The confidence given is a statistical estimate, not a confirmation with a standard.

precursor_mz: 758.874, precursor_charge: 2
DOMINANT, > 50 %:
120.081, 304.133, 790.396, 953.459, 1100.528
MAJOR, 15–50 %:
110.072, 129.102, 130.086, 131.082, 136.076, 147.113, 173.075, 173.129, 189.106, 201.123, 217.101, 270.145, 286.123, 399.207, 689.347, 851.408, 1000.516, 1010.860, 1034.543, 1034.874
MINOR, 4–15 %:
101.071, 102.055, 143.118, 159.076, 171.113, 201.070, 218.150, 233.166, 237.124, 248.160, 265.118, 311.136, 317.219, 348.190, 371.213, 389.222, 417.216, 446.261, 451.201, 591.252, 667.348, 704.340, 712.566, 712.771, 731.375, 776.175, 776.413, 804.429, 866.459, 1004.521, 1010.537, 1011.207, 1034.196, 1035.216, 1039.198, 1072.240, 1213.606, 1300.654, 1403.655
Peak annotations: imm. E 102.055, imm. F 120.081, y1-H2O 129.102, y1-NH3 130.086, imm. Y 136.076, internal-VA-CO 143.118, y1 147.113, internal-VA 171.113, a2 189.106, y2-NH3 201.123, b2 217.101, y2 218.150, internal-YT-CO 237.124, internal-YT 265.118, b3-H2O 286.123, b3 304.133, y3 317.219, internal-SLF 348.190, a4 389.222, b4-H2O 399.207, b4 417.216, y4 446.261, internal-CSLF 451.201, y6 689.347, y7 790.396, y8 953.459, y9 1100.528, y10 1213.606, y11 1300.654, y12 1403.655
Peptide call: LCSLFYTNEEVAK (confidence 0.99)
Elemental formula: C68H105N15O22S; Intensity explained: 62%; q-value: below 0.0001; Protein match: Matrin-3 (Matr3, Q8K310); Residues: 804-816; Species: Mus musculus; Precursor neutral mass: 1515.733 Da

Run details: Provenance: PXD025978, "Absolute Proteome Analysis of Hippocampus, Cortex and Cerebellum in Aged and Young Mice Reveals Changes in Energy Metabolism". Sample: Mus musculus. Sample details: strain: C57BL/10J; extract: SDS lysate, MED FASP LysC and trypsin digest. Proteins were digested with trypsin. The spectra come from Q Exactive HF, and fragmentation was by HCD.